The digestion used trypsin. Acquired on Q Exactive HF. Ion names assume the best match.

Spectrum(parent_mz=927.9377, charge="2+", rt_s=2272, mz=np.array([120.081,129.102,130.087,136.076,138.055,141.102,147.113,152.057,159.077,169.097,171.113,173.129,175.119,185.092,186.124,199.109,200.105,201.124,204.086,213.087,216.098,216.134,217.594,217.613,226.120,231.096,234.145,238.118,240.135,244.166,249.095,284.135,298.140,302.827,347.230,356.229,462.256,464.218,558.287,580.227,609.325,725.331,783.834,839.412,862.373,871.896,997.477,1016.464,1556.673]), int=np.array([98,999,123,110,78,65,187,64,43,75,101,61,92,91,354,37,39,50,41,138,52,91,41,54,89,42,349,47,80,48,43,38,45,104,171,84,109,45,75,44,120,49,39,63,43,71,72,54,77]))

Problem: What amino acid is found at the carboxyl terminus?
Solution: That is lysine (K).

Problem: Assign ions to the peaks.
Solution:
147.113 → y(1) +K
234.145 → y(2) +S
347.230 → y(3) +I
462.256 → y(4) +D
609.325 → y(5) +F
839.412 → y(7) +TE
997.477 → y(9) +AS
1556.673 → y(15)
171.113 → b(2) +IG
356.229 → b(4) +KG
558.287 → b(6) +SD
1016.464 → b(11)
129.102 → y(1)-H2O
130.087 → y(1)-NH3
216.134 → y(2)-H2O
120.081 → imm F

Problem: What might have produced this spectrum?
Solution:
1. IGKGSDEGNASTEFDISK | 99%

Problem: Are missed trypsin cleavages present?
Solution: Number missed: 1, directly after K3.